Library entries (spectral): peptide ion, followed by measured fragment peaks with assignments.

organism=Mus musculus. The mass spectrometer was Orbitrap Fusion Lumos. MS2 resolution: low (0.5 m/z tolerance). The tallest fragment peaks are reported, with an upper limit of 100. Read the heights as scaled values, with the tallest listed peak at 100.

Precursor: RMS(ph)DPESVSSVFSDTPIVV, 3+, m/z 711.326
1140.5,"18"
1139.5,"25"
1138.5,"41"
1120.5,"15"
1040.4,"20"
965.4,"19"
964.5,"37"
885.4,"19"
884.5,"23" <b7+ M+1>
883.4,"33" <b7+>
867.4,"19"
866.4,"29"
865.4,"98"
856.2,"16"
836.6,"21"
796.2,"49" <b6+>
786.3,"19"
785.2,"28"
768.3,"15"
767.3,"26"
715.4,"19"
704.4,"18"
703.4,"20"
694.4,"16"
693.6,"23"
667.3,"16"
661.6,"16"
619.5,"19"
614.4,"15"
613.4,"15"
585.4,"15"
571.3,"23" <b4+ M+1>
570.2,"97" <b4+>
569.4,"20"
561.1,"20"
559.2,"15"
550.4,"16"
545.5,"17"
535.4,"16" <b9++>
530.3,"15"
526.4,"16"
517.2,"14"
514.0,"16"
502.3,"20"
486.4,"16" <b9-H3PO4++>
482.7,"19"
477.5,"21"
473.3,"26" <b4-H3PO4+ M+1>
472.2,"67" <b4-H3PO4+>
471.4,"20"
455.2,"24" <b3+>
454.3,"20"
451.2,"20"
442.4,"26"
434.3,"15"
433.4,"52"
427.3,"37" <y4+>
425.1,"16"
424.3,"17"
423.3,"19"
409.2,"19"
401.1,"18"
399.3,"14"
394.2,"15"
393.3,"26" <b7-H3PO4++>
385.1,"26"
383.1,"15"
369.2,"15"
367.3,"21"
357.1,"28"
354.2,"20"
350.3,"17"
332.1,"16"
326.1,"15"
314.2,"28"
312.3,"15" <y3-H2O+>
310.2,"38"
304.1,"20"
296.1,"22"
294.2,"17"
288.2,"24" <b2+>
260.1,"15"
256.0,"19"
238.2,"18"
228.2,"21"
227.2,"22"
217.2,"100" <y2+>
215.2,"18"
211.2,"83"
201.2,"21"
199.1,"31" <y2-H2O+>
185.0,"16"
183.2,"83"
181.1,"15"
171.1,"17"
169.1,"18"
159.1,"26"
147.0,"16"
136.0,"25"
129.1,"16" <a1+>
ID confidence: confident